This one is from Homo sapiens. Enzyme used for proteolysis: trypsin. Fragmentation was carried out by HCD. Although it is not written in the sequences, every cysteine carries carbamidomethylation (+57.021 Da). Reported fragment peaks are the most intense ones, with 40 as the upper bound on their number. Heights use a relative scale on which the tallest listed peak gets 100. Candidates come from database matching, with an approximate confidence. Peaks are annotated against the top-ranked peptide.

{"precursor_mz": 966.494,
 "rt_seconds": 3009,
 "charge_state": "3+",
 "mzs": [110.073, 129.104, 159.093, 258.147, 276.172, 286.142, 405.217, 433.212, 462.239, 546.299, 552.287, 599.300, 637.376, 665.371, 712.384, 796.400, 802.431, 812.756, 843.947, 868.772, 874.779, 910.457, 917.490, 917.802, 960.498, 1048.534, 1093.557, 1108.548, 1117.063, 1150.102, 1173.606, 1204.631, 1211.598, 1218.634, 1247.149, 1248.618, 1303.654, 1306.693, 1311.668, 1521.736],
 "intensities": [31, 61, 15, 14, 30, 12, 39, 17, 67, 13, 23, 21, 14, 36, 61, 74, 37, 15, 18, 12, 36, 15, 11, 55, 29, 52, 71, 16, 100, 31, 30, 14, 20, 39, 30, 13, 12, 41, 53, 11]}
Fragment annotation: 462.24 = y3+ +WEK | 599.30 = y4+ +H | 712.38 = y5+ +I | 1211.60 = y10+ | 796.40 = y13++ +SHR | 910.46 = y15++ +LD | 1048.53 = y17++ +YL | 1117.06 = y18++ +H | 1173.61 = y19++ +I | 1247.15 = y20++ +F | 874.78 = y21+++ +E | 276.17 = b2+ +FK | 405.22 = b3+ +E | 552.29 = b4+ +F | 665.37 = b5+ +I | 802.43 = b6+ +H | 1306.69 = b10+ | 843.95 = b13++ +SHR | 1093.56 = b18++ | 1150.10 = b19++ +I | 1218.63 = b20++ +H | 1311.67 = b21++ +W | 129.10 = y1-H2O+ | 258.15 = y2-H2O+ | 1108.55 = y18-NH3++ | 637.38 = a5+ | 960.50 = prec-H2O+++ | 110.07 = Imm-H | 159.09 = Imm-W
Proposed peptide: FKEFIHYLLDSHRPVGMDIHWEK
Assignment confidence: near certain
Chemical formula: C136H197N35O34S; Monoisotopic mass: 2896.4483 Da; Residues the ladder does not order: F1-K2, Y7-L8, L9-D10, S11-R13, P14-D18, E22-K23